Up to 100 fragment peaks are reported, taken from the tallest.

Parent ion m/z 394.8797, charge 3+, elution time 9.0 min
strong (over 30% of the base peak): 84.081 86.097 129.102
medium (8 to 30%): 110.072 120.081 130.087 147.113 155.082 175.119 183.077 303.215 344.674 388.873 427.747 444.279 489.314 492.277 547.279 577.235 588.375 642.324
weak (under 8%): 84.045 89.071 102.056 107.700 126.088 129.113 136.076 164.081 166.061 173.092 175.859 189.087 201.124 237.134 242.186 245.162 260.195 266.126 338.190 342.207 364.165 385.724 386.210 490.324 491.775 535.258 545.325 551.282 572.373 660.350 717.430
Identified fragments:
- 175.119: y1 +R
- 303.215: y2 +K
- 489.314: y4 +SV
- 245.162: y4++
- 588.375: y5 +V
- 717.430: y6 +E
- 427.747: y7++ +H
- 491.775: y9++ +GA
- 183.077: b2-H2O
- 577.235: b6-H2O
- 102.056: a1
- 173.092: a2
- 388.873: parent-H2O+++
- 266.126: internal GAH
- 84.045: Imm-E-H2O
- 84.081: Imm-K-NH3
- 110.072: Imm-H
- 129.113: Imm-R
Peptide matches: {"EAGAHEVSVKR": "confident, 99%"}
Modified residues: none; Calculated mass: 1181.6153 Da; Mass error: +1.7 ppm; Intensity explained: 37%; Order not fixed by the main ion series: E1-A2, G3-A4, S8-V9

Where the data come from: The sample originates from Nasonia vitripennis. Proteolysis was carried out with trypsin. Instrument used: Q Exactive HF.